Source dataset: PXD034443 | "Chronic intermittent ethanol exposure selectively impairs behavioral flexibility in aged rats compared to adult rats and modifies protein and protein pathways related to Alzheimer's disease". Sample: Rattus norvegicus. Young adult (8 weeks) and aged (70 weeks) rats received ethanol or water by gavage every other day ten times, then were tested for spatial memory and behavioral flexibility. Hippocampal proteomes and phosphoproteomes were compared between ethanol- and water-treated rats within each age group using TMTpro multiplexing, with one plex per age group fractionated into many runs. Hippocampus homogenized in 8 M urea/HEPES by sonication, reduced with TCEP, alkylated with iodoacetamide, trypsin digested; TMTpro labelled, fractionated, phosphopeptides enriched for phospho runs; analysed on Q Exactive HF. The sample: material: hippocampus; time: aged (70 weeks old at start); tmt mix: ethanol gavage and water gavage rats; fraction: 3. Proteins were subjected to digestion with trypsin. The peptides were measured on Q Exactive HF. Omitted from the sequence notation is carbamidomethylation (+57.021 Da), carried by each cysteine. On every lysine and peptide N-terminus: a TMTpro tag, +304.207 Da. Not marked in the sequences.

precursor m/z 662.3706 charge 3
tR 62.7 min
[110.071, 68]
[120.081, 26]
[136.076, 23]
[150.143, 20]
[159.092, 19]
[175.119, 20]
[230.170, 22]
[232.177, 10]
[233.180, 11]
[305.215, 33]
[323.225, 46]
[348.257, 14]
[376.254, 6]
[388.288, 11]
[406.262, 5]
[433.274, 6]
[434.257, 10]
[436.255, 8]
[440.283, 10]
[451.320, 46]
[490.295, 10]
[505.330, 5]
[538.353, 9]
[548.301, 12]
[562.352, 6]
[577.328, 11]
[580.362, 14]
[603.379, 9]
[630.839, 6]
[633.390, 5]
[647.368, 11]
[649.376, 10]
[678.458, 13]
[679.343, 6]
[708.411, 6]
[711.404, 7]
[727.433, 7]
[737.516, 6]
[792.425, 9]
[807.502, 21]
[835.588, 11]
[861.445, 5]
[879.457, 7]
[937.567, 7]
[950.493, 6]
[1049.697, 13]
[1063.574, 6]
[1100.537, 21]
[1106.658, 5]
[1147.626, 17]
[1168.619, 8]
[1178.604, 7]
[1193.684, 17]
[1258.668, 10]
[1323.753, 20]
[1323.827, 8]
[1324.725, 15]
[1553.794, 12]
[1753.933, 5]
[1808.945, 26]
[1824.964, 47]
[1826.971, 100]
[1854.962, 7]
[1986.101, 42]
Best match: ENLMSALDEARK
Match confidence: 99%
Competing matches: none close
Mods: only the fixed ones
Theoretical neutral mass: 1984.0909 Da
Precursor mass error: -0.4 ppm
Bonds covered: 10 of 11
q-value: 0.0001
Protein match: Trifunctional purine biosynthetic protein adenosine-3 (Gart, A6JLG8)
Residues: 394-405
Measured neutral mass: 1984.090 Da
Order not shown by the fragments: A10-R11
Interpreted peaks: 451.320 is y1 | 678.458 is y3 | 807.502 is y4 | 1106.658 is y7 | 1193.684 is y8 | 1324.725 is y9 | 434.257 is b1 | 548.301 is b2 | 792.425 is b4 | 879.457 is b5 | 950.493 is b6 | 1063.574 is b7 | 1178.604 is b8 | 861.445 is b5-H2O | 406.262 is a1 | 633.390 is a3 | 305.215 is tag ion